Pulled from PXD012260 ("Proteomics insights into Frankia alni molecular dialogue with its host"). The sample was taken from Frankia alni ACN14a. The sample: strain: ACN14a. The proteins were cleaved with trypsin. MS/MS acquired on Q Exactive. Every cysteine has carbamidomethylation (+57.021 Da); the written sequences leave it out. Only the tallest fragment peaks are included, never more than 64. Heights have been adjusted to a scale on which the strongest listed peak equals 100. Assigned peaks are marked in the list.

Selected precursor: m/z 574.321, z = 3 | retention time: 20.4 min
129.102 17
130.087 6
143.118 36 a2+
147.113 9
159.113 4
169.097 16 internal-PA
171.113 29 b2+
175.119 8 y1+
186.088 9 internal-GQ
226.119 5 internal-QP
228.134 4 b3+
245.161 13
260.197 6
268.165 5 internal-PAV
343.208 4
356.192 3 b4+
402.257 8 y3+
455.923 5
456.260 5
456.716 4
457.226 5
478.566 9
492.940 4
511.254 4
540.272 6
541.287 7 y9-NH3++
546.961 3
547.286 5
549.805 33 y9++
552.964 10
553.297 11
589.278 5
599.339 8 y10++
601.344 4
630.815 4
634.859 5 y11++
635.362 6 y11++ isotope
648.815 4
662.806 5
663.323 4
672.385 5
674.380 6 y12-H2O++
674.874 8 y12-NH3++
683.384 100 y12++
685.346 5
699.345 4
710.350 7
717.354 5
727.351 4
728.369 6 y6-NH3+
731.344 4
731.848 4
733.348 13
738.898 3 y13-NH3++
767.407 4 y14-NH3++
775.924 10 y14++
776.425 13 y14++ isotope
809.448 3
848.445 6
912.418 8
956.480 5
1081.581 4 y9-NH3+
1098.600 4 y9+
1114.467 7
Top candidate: GLGQPAVPQKEVDRAR [99%]
Modifications: none
Intensity explained: 59%
From protein: Putative citrate synthase 2 (FRAAL0109, Q0RUF1)
Location: 128-143
Taxon: Frankia alni
Neutral mass: 1719.941 Da
Order taken from the database: G1-L2, P8-D13, R14-A15